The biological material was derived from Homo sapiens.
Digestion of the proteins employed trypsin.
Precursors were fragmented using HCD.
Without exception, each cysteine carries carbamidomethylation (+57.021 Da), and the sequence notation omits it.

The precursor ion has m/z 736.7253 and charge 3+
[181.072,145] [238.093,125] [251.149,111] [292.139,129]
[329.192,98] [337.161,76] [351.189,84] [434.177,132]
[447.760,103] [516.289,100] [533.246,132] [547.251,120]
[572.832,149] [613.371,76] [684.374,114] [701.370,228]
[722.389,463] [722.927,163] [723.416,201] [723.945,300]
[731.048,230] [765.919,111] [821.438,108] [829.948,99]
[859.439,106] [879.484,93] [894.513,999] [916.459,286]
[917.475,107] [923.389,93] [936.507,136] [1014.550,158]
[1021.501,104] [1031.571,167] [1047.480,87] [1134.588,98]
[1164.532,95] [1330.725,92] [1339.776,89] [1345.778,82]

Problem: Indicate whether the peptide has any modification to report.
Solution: The answer is yes: carbamylation on the N-terminus.

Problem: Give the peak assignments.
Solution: y3 +PGR (329.192), y6 +QVQ (684.374), y8 +PI (894.513), y8²⁺ (447.760), y9 +H (1031.571), y9²⁺ (516.289), y10²⁺ +I (572.832), y12 +AD (1330.725), y14²⁺ +SI (765.919), y15²⁺ +Q (829.948), y16²⁺ +V (879.484), y17²⁺ +N (936.507), y19²⁺ +GV (1014.550), b1 +(+43.01)-H (181.072), b2 +G (238.093), b3 +V (337.161), y15-NH3²⁺ (821.438), b4-NH3 (434.177), b5-NH3 (533.246), b10-NH3 (1047.480), parent-NH3³⁺ (731.048), internal IH (251.149)

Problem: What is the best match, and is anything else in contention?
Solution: (+43.01)-HGVNVQSIADIHPIQVQPGR (0.99)

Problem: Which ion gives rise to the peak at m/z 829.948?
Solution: The m/z 829.948 peak is y15²⁺, meaning the last 15 residues (QSIADIHPIQVQPGR), charge 2+.

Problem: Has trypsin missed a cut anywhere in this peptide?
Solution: Zero missed sites.

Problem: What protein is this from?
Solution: Phosphorylase b kinase regulatory subunit alpha, liver isoform (PHKA2, P46019), residues 458 to 477.